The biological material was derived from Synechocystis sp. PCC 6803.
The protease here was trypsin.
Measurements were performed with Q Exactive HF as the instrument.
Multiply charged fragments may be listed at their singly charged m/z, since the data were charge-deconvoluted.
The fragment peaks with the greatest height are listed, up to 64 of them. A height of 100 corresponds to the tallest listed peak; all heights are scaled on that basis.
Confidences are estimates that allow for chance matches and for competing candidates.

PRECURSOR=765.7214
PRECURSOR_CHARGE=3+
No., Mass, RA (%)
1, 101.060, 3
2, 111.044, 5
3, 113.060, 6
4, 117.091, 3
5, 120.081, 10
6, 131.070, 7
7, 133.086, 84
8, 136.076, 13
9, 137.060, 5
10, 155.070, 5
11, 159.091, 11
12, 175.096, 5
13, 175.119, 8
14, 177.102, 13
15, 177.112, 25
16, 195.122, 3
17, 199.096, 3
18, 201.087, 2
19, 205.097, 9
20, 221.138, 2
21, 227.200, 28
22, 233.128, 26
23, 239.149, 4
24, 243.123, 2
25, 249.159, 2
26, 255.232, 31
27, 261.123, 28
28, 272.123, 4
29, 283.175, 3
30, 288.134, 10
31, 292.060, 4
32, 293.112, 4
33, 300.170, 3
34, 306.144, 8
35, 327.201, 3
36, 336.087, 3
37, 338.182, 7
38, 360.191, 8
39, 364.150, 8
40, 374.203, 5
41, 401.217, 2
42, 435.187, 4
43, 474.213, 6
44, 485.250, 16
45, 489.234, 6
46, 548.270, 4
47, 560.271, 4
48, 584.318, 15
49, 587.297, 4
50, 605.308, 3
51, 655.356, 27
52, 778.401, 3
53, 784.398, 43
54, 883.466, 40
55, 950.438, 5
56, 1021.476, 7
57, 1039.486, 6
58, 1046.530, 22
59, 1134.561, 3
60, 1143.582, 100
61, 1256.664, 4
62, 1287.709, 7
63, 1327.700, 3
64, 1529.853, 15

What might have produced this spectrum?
{"GFTWLYEAALPYVEAVFYR": "secure"}

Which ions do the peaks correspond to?
y1+ +R 175.119
y2+ +Y 338.182
y3+ +F 485.250
y4+ +V 584.318
y5+ +A 655.356
y6+ +E 784.398
y7+ +V 883.466
y8+ +Y 1046.530
y9+ +P 1143.582
y10+ +L 1256.664
y11+ +A 1327.700
b2+ +GF 205.097
b3+ +T 306.144
b5+ +WL 605.308
b9+ 1039.486
b3-H2O+ 288.134
b4-H2O+ 474.213
b5-H2O+ 587.297
b8-H2O+ 950.438
b9-H2O+ 1021.476
b10-H2O+ 1134.561
a2+ 177.102
internal EA 201.087
internal PY-CO 233.128
internal PY 261.123
internal EAA 272.123
internal YE 293.112
internal WL 300.170
internal PYV 360.191
internal YEA 364.150
internal TWL 401.217
internal YEAA 435.187
internal PYVE 489.234
internal PYVEA 560.271
immonium F 120.081
immonium Y 136.076
immonium W 159.091

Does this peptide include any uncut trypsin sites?
Count: 0.

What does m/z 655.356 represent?
At m/z 655.356 the ion is y5+, which denotes the last 5 residues (AVFYR), charge 1+.

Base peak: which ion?
You are looking at y9+ at m/z 1143.582, which corresponds to the last 9 residues (PYVEAVFYR), charge 1+.

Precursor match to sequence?
Using the theoretical m/z of 765.7210, one obtains an error of +0.5 ppm.